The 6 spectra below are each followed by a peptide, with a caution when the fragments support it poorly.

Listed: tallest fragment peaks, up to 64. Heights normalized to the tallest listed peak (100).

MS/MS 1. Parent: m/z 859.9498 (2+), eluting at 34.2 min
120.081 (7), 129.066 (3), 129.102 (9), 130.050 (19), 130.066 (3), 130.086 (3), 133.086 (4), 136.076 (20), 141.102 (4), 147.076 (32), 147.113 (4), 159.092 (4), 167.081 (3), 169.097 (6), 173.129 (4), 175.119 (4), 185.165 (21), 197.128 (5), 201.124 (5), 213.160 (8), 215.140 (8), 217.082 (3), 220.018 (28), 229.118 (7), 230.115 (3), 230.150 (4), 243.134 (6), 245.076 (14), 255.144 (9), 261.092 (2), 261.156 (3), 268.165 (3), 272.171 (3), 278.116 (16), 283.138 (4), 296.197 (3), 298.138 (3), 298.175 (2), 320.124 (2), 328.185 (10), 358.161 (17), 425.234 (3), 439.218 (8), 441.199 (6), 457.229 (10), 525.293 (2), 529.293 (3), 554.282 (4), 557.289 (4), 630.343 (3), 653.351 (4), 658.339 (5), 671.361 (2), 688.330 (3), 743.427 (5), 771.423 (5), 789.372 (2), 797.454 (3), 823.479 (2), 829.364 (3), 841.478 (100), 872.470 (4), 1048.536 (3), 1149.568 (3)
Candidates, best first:
  VLDELTLTKADLEMQ, 99%
Error: +2.5 ppm
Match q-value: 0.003
Fragment matches:
120.081 7 ?
129.066 3 y1-H2O+
129.102 9 ?
130.050 19 y1-NH3+
130.066 3 ?
130.086 3 ?
133.086 4 ?
136.076 20 ?
141.102 4 ?
147.076 32 y1+
147.113 4 ?
159.092 4 ?
167.081 3 ?
169.097 6 ?
173.129 4 ?
175.119 4 ?
185.165 21 a2+
197.128 5 ?
201.124 5 ?
213.160 8 b2+
215.140 8 ?
217.082 3 ?
220.018 28 ?
229.118 7 ?
230.115 3 ?
230.150 4 ?
243.134 6 ?
245.076 14 ?
255.144 9 ?
261.092 2 y2-NH3+
261.156 3 ?
268.165 3 ?
272.171 3 ?
278.116 16 y2+
283.138 4 ?
296.197 3 ?
298.138 3 ?
298.175 2 ?
320.124 2 ?
328.185 10 b3+
358.161 17 internal LDE
425.234 3 ?
439.218 8 b4-H2O+
441.199 6 ?
457.229 10 b4+
525.293 2 ?
529.293 3 ?
554.282 4 ?
557.289 4 ?
630.343 3 ?
653.351 4 b6-H2O+
658.339 5 ?
671.361 2 b6+
688.330 3 ?
743.427 5 ?
771.423 5 ?
789.372 2 ?
797.454 3 ?
823.479 2 ?
829.364 3 ?
841.478 100 ?
872.470 4 ?
1048.536 3 y9+
1149.568 3 y10+

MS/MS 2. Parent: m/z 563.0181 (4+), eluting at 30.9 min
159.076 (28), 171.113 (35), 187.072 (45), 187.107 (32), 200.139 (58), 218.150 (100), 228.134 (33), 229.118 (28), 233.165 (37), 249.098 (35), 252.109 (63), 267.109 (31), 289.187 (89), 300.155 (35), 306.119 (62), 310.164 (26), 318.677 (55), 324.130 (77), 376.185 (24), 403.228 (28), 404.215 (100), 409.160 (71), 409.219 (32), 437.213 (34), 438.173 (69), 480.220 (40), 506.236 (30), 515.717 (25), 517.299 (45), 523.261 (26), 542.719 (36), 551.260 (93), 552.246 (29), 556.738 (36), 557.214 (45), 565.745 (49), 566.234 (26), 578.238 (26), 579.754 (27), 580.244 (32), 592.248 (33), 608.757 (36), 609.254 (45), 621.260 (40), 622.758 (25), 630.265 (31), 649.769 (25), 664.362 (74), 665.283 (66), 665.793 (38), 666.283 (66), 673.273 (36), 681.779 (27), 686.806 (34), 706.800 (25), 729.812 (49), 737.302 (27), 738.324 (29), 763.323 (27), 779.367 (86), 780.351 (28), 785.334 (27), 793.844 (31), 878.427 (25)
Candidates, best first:
  LGEHNIDVLEGNEQFINAAK with a calcium ion in place of two protons (+37.947 Da); the site is not settled, 90%
Fragment matches:
159.076 28 ?
171.113 35 b2+
187.072 45 ?
187.107 32 ?
200.139 58 y2-H2O+
218.150 100 y2+
228.134 33 ?
229.118 28 ?
233.165 37 ?
249.098 35 ?
252.109 63 ?
267.109 31 ?
289.187 89 y3+
300.155 35 b3+
306.119 62 internal GEH-H2O
310.164 26 ?
318.677 55 ?
324.130 77 internal GEH
376.185 24 ?
403.228 28 y4+
404.215 100 ?
409.160 71 b7++
409.219 32 a4+
437.213 34 b4+
438.173 69 internal GEHN
480.220 40 ?
506.236 30 b9-H2O++
515.717 25 ?
517.299 45 ?
523.261 26 a5+
542.719 36 ?
551.260 93 b5+
552.246 29 ?
556.738 36 ?
557.214 45 ?
565.745 49 ?
566.234 26 ?
578.238 26 ?
579.754 27 b10++
580.244 32 ?
592.248 33 ?
608.757 36 ?
609.254 45 ?
621.260 40 ?
622.758 25 ?
630.265 31 ?
649.769 25 ?
664.362 74 ?
665.283 66 b12++
665.793 38 ?
666.283 66 ?
673.273 36 ?
681.779 27 ?
686.806 34 ?
706.800 25 ?
729.812 49 b13++
737.302 27 ?
738.324 29 ?
763.323 27 ?
779.367 86 ?
780.351 28 ?
785.334 27 b14-NH3++
793.844 31 b14++
878.427 25 ?

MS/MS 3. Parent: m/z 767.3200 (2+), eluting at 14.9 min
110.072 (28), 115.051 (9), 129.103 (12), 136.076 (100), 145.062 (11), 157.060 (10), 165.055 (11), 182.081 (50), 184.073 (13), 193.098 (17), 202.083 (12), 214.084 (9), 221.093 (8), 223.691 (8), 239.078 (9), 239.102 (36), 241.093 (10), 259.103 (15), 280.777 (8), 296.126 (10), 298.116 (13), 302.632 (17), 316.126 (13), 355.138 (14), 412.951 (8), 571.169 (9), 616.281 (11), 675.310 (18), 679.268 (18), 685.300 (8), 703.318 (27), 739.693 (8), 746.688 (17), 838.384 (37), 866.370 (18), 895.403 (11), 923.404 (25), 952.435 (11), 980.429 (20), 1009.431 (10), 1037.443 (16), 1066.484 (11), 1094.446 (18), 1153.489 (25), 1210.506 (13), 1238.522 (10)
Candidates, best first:
  GSRGGSGGSYGGGGSGGGY, 99%
Error: +0.9 ppm
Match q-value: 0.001
Fragment matches:
110.072 28 ?
115.051 9 internal GG
129.103 12 ?
136.076 100 imm(Y)
145.062 11 b2+
157.060 10 ?
165.055 11 ?
182.081 50 y1+
184.073 13 internal GGS-H2O
193.098 17 ?
202.083 12 internal GGS
214.084 9 ?
221.093 8 y2-H2O+
223.691 8 ?
239.078 9 ?
239.102 36 y2+
241.093 10 ?
259.103 15 internal GGSG
280.777 8 ?
296.126 10 y3+
298.116 13 ?
302.632 17 ?
316.126 13 ?
355.138 14 ?
412.951 8 ?
571.169 9 ?
616.281 11 b8+
675.310 18 ?
679.268 18 ?
685.300 8 b9-H2O+
703.318 27 b9+
739.693 8 ?
746.688 17 ?
838.384 37 a10+
866.370 18 b10+
895.403 11 a11+
923.404 25 b11+
952.435 11 ?
980.429 20 b12+
1009.431 10 ?
1037.443 16 b13+
1066.484 11 ?
1094.446 18 b14+
1153.489 25 ?
1210.506 13 ?
1238.522 10 b16+

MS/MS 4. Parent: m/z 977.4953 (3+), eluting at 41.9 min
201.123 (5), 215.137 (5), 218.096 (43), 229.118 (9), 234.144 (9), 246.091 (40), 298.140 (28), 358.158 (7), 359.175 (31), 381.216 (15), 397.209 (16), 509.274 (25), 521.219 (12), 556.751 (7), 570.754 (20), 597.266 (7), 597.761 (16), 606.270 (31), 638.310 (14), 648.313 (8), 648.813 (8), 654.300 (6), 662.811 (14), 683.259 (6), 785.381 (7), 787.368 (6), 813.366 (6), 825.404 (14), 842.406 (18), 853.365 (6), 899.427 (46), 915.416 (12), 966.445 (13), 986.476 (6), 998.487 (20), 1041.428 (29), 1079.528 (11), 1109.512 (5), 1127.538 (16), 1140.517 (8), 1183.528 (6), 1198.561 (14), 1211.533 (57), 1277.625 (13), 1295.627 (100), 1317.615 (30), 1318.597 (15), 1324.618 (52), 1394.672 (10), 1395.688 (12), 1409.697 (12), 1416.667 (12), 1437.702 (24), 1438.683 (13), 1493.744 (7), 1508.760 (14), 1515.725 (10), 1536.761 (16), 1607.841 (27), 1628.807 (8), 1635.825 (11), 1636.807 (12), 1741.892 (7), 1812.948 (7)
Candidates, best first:
  NMITGTSQADVALLVVPAEVGGFEGAFSK with a sodium ion in place of a proton (+21.982 Da) (unlocalised), 90%
Fragment matches:
201.123 5 internal EV-CO
215.137 5 internal IT
218.096 43 a2+
229.118 9 internal EV
234.144 9 y2+
246.091 40 b2+
298.140 28 internal PAE
358.158 7 ?
359.175 31 b3+
381.216 15 y3+
397.209 16 internal VPAE
509.274 25 y5+
521.219 12 ?
556.751 7 ?
570.754 20 ?
597.266 7 ?
597.761 16 ?
606.270 31 ?
638.310 14 y6+
648.313 8 y13++
648.813 8 y13++ 13C
654.300 6 ?
662.811 14 ?
683.259 6 ?
785.381 7 y7+
787.368 6 ?
813.366 6 ?
825.404 14 ?
842.406 18 y8+
853.365 6 ?
899.427 46 y9+
915.416 12 ?
966.445 13 ?
986.476 6 ?
998.487 20 y10+
1041.428 29 b10+
1079.528 11 ?
1109.512 5 y11-H2O+
1127.538 16 y11+
1140.517 8 ?
1183.528 6 ?
1198.561 14 y12+
1211.533 57 b12+
1277.625 13 y13-H2O+
1295.627 100 y13+
1317.615 30 ?
1318.597 15 ?
1324.618 52 b13+
1394.672 10 ?
1395.688 12 ?
1409.697 12 a14+
1416.667 12 ?
1437.702 24 b14+
1438.683 13 ?
1493.744 7 y15+
1508.760 14 ?
1515.725 10 ?
1536.761 16 b15+
1607.841 27 a16+
1628.807 8 ?
1635.825 11 b16+
1636.807 12 ?
1741.892 7 ?
1812.948 7 ?

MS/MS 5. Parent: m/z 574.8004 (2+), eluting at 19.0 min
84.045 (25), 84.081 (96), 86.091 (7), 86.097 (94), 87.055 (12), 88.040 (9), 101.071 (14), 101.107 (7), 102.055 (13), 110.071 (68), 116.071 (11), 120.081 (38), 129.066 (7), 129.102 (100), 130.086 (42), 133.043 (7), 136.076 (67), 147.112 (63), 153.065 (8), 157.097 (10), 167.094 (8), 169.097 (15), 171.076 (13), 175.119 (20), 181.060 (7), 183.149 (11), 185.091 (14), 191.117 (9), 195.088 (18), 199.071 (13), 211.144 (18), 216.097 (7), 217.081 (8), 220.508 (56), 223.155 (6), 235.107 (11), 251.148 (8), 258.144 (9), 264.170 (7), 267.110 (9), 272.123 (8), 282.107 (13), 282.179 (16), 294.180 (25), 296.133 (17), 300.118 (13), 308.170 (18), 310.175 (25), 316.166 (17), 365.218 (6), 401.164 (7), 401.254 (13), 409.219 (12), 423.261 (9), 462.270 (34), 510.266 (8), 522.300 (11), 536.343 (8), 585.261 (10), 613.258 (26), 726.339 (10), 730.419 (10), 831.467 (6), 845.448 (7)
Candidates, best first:
  (+27.99)-STTTGHIIYK, 70%
  S(+27.99)TTTGHIIYK, 10%
  ST(+27.99)TTGHIIYK, 10%
Fragment matches for the leading candidate:
84.045 25 ?
84.081 96 imm(K-NH3)
86.091 7 ?
86.097 94 imm(L/I)
87.055 12 ?
88.040 9 a1+
101.071 14 ?
101.107 7 imm(K)
102.055 13 ?
110.071 68 imm(H)
116.071 11 ?
120.081 38 ?
129.066 7 ?
129.102 100 y1-H2O+
130.086 42 y1-NH3+
133.043 7 ?
136.076 67 imm(Y)
147.112 63 y1+
153.065 8 ?
157.097 10 ?
167.094 8 ?
169.097 15 ?
171.076 13 ?
175.119 20 ?
181.060 7 ?
183.149 11 ?
185.091 14 ?
191.117 9 ?
195.088 18 ?
199.071 13 b2-H2O+
211.144 18 ?
216.097 7 ?
217.081 8 b2+
220.508 56 ?
223.155 6 ?
235.107 11 ?
251.148 8 ?
258.144 9 ?
264.170 7 ?
267.110 9 ?
272.123 8 ?
282.107 13 ?
282.179 16 ?
294.180 25 ?
296.133 17 internal TGH
300.118 13 b3-H2O+
308.170 18 internal GHI
310.175 25 y2+
316.166 17 ?
365.218 6 ?
401.164 7 b4-H2O+
401.254 13 ?
409.219 12 internal TGHI
423.261 9 y3+
462.270 34 ?
510.266 8 ?
522.300 11 ?
536.343 8 y4+
585.261 10 a6+
613.258 26 b6+
726.339 10 b7+
730.419 10 y6+
831.467 6 y7+
845.448 7 ?

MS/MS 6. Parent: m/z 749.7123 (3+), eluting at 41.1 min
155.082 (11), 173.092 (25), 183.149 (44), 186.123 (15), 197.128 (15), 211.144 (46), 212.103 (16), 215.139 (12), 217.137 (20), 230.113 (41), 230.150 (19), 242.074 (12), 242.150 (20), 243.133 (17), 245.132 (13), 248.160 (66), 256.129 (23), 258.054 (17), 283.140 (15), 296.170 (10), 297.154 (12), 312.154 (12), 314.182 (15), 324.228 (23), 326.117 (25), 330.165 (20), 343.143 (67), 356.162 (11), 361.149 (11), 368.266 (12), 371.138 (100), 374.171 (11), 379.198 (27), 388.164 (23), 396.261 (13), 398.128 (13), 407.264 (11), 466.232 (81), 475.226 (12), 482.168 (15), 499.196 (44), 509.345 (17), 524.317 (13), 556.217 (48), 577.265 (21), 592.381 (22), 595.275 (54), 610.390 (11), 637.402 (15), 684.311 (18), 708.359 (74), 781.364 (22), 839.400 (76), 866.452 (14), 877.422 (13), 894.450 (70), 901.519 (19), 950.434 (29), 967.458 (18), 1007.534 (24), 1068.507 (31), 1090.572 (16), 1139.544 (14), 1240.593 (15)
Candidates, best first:
  C(+57.02)NLQ(-17.03)GKPIITATQMLESMTK, 35%
  C(+57.02)N(-17.03)LQGKPIITATQMLESMTK, 30%
Fragment matches for the leading candidate:
155.082 11 internal TA-H2O
173.092 25 internal TA
183.149 44 internal PI-CO
186.123 15 internal GK
197.128 15 internal IT-H2O
211.144 46 internal PI
212.103 16 internal TQ-H2O
215.139 12 internal IT
217.137 20 internal ML-CO
230.113 41 internal TQ
230.150 19 y2-H2O+
242.074 12 ?
242.150 20 ?
243.133 17 internal LE
245.132 13 internal ML
248.160 66 y2+
256.129 23 ?
258.054 17 b2-NH3+
283.140 15 ?
296.170 10 ?
297.154 12 internal Q(-17.03)GK
312.154 12 internal LES-H2O
314.182 15 ?
324.228 23 internal PII
326.117 25 ?
330.165 20 internal LES
343.143 67 ?
356.162 11 internal MLE-H2O
361.149 11 ?
368.266 12 ?
371.138 100 b3-NH3+
374.171 11 internal MLE
379.198 27 y3+
388.164 23 b3+
396.261 13 internal GKPI
398.128 13 ?
407.264 11 ?
466.232 81 y4+
475.226 12 y8-H2O++
482.168 15 b4-NH3+
499.196 44 b4+
509.345 17 ?
524.317 13 ?
556.217 48 b5+
577.265 21 y5-H2O+
592.381 22 ?
595.275 54 y5+
610.390 11 ?
637.402 15 ?
684.311 18 b6+
708.359 74 y6+
781.364 22 b7+
839.400 76 y7+
866.452 14 y16-NH3++
877.422 13 b8-NH3+
894.450 70 b8+
901.519 19 ?
950.434 29 y8-NH3+
967.458 18 y8+
1007.534 24 b9+
1068.507 31 y9+
1090.572 16 b10-H2O+
1139.544 14 y10+
1240.593 15 y11+

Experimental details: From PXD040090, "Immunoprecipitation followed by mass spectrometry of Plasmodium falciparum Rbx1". The analysed material came from Plasmodium falciparum 3D7. Protein cleavage by trypsin. Tandem mass spectra were obtained on Q Exactive HF by means of HCD fragmentation.